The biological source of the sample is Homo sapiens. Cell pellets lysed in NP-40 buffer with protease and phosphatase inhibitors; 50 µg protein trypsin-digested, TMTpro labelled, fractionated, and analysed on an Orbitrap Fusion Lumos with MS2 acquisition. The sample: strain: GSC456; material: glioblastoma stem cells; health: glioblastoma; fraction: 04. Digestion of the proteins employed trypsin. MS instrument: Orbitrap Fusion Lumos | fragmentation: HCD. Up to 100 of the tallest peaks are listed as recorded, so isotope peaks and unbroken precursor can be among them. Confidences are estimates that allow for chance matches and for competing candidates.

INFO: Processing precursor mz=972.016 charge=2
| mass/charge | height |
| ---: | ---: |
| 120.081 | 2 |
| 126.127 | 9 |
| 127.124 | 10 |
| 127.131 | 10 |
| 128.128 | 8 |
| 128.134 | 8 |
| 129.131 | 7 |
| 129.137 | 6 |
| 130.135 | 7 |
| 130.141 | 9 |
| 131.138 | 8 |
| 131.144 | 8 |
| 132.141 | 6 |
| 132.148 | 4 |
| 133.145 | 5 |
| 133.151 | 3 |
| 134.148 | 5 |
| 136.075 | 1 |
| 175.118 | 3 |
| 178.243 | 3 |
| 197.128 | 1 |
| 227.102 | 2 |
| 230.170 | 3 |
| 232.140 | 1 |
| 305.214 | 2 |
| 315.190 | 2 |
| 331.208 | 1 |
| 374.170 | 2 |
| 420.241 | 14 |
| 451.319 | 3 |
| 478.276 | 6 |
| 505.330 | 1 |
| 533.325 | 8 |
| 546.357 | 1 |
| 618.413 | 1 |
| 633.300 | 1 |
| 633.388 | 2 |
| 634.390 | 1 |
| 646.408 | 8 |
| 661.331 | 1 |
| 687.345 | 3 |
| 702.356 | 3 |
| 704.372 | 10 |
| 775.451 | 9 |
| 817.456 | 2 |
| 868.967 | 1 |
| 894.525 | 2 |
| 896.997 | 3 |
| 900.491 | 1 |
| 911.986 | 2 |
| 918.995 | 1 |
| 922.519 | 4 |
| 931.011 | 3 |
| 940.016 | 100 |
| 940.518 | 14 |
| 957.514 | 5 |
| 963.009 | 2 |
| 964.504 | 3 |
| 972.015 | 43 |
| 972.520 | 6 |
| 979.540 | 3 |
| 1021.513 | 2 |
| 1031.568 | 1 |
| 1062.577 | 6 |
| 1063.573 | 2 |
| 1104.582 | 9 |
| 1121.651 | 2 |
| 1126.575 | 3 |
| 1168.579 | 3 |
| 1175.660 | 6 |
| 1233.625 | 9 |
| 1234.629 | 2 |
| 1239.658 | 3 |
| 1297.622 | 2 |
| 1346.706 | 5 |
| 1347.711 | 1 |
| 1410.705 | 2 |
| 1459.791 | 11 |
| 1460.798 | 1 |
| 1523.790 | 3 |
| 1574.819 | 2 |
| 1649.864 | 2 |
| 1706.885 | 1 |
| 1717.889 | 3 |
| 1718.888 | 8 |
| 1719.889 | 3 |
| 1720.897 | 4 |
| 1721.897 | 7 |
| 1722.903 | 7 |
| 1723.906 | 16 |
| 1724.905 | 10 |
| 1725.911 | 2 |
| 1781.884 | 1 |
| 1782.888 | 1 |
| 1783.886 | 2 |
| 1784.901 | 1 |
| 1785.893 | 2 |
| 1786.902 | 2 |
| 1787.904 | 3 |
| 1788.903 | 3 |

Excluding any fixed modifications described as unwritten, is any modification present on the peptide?
Yes, the peptide is modified: a TMTpro tag on the N-terminus and oxidation on M7.

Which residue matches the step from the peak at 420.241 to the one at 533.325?
Gap of 113.084 observed, consistent with residue mass 113.084 for leucine or isoleucine (L/I).

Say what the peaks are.
175.118  y(1)+ +R
232.140  y(2)+ +G
331.208  y(3)+ +V
478.276  y(4)+ +F
704.372  y(6)+ +PE
817.456  y(7)+ +I
1021.513  y(9)+ +GM[Oxidation]
1168.579  y(10)+ +F
1297.622  y(11)+ +E
1410.705  y(12)+ +I
1523.790  y(13)+ +L
420.241  b(1)+ +[TMTpro]-D
533.325  b(2)+ +L
646.408  b(3)+ +I
775.451  b(4)+ +E
922.519  b(5)+ +F
979.540  b(6)+ +G
1126.575  b(7)+ +M[Oxidation]
1239.658  b(8)+ +I
687.345  y(6)-NH3+
900.491  y(8)-CH4SO+
957.514  y(9)-CH4SO+
1104.582  y(10)-CH4SO+
1233.625  y(11)-CH4SO+
1346.706  y(12)-CH4SO+
1459.791  y(13)-CH4SO+
1062.577  b(7)-CH4SO+
1175.660  b(8)-CH4SO+
505.330  a(2)+
618.413  a(3)+
894.525  a(5)+
940.016  parent-CH4SO++
963.009  parent-H2O++
972.015  parent++
374.170  internal-PEF
120.081  immonium F
305.214  cleaved tag
126.127  reporter
127.124  reporter
127.131  reporter
128.128  reporter
128.134  reporter
129.131  reporter
129.137  reporter
130.135  reporter
130.141  reporter
131.138  reporter
131.144  reporter
132.141  reporter
132.148  reporter
133.145  reporter
133.151  reporter
134.148  reporter
940.518  parent-CH4SO++ isotope
972.520  parent++ isotope
1063.573  b(7)-CH4SO+ isotope
1234.629  y(11)-CH4SO+ isotope
1347.711  y(12)-CH4SO+ isotope
1460.798  y(13)-CH4SO+ isotope

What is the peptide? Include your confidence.
[TMTpro]-DLIEFGM[Oxidation]IPEFVGR
Estimated confidence: 99%